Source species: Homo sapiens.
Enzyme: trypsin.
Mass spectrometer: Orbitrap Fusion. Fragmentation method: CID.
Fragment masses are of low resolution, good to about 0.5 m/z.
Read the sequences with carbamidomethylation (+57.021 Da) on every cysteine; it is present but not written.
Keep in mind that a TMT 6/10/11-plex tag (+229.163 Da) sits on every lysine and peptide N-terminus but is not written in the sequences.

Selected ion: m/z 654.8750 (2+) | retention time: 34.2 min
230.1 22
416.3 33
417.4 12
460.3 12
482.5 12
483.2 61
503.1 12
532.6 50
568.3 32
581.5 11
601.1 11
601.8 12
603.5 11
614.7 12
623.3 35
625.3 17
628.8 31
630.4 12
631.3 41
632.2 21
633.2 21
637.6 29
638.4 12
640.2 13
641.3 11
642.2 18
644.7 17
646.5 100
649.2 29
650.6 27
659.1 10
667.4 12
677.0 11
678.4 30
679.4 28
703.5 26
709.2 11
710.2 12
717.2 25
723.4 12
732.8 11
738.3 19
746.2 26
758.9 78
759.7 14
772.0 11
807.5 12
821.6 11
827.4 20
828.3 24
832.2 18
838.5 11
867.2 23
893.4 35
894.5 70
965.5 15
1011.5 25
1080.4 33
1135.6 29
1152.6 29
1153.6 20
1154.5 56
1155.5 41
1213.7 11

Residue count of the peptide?
Peptide length = 9 residues.

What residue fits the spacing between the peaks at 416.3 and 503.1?
The gap equals 86.8 and corresponds to serine (S), which has a residue mass of 87.0.

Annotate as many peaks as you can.
416.3: b(1)
417.4: b(1) M+1
503.1: b(2)
532.6: b(7)++
581.5: y(5)
603.5: a(3)
631.3: b(3)
632.2: b(3) M+1
678.4: y(6)
827.4: b(5)
893.4: y(8)

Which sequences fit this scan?
1. WSQPVHVAR, probability 99%

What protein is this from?
Protein 4.2 (EPB42, P16452), residues 205 to 213.

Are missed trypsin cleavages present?
Count: 0.

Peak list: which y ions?
y5, y6 and y8.

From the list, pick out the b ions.
b1, b2, b3, b5 and b7.